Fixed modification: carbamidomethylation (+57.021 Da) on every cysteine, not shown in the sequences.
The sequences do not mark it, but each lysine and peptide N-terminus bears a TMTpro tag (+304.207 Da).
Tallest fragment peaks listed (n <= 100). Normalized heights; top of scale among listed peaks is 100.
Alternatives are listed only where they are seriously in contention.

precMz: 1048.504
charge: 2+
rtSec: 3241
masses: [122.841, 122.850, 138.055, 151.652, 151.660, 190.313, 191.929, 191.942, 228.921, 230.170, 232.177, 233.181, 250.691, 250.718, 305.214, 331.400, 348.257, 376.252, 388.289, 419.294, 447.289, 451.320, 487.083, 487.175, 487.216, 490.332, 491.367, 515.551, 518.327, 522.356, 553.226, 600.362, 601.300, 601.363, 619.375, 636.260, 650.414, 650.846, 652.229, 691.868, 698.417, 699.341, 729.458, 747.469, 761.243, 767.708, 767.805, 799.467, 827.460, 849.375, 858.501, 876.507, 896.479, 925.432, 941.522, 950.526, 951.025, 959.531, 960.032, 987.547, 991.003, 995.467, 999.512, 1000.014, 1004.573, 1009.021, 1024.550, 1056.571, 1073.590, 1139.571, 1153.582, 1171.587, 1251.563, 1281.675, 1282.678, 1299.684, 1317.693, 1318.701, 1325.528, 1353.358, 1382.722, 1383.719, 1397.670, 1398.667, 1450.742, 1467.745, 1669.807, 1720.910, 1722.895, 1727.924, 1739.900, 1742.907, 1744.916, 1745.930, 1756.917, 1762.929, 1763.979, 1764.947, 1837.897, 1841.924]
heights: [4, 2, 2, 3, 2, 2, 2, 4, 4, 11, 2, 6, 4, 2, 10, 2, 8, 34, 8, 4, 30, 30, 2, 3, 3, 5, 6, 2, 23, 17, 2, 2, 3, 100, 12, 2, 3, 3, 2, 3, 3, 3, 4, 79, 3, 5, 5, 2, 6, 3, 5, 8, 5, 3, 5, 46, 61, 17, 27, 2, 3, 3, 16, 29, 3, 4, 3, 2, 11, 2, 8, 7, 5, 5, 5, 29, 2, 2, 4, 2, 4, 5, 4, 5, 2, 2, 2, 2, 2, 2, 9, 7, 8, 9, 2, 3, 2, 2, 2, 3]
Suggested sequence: AAAT(ph)PES(ph)QEPQAK
Confidence: 99%
Elemental formula: C71[13C]14H142N18[15N]4O34P2 | Monoisotopic mass: 2094.9885 Da | Share of listed intensity explained: 54% | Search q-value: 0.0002 | Protein: MARCKS-related protein (Marcksl1, P28667) | Location: 145-157 | Protein's organism: Mus musculus | Stretches of unproven order: P5-E6
Annotation:
ion	m/z
cleaved tag	305.214
a1	348.257
b1	376.252
a2	419.294
b2	447.289
y1	451.320
a3	490.332
b3	518.327
y2	522.356
b4-98	601.363
y3	650.414
b5-98	698.417
b4	699.341
y4-18	729.458
y4	747.469
b6-98	827.460
y5-18	858.501
y5	876.507
b6	925.432
y6-17	987.547
precursor-98^2	999.512
precursor-98^2 isotope	1000.014
y6	1004.573
y7-98	1073.590
b9-98	1251.563
y9-98	1299.684
y9	1397.670
y9 isotope	1398.667

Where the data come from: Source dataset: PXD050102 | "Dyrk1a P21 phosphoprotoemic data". Sample source (organism): Mus musculus. Digestion protease: trypsin. Peptides were fragmented with HCD and the spectra were recorded on Orbitrap Fusion.